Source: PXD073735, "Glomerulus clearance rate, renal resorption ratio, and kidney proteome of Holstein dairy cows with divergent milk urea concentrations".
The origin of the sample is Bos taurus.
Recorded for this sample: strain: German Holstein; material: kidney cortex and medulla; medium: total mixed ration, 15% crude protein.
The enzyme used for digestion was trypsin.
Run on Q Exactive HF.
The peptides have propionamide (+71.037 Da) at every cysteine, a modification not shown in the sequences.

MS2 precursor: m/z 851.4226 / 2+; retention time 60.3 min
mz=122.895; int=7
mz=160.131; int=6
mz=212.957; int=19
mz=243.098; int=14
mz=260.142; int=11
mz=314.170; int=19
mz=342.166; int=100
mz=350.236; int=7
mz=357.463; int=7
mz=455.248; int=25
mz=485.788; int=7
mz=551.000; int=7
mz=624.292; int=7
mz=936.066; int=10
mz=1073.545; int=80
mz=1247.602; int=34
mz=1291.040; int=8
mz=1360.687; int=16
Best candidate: [Formyl]-DVVICPDASLEDAKK
Certainty: low
Observed mass: 1700.831 Da
Ion assignments: 1073.545 = y10 | 1247.602 = y11 | 624.292 = y11^2 | 1360.687 = y12 | 243.098 = b2 | 342.166 = b3 | 455.248 = b4 | 314.170 = a3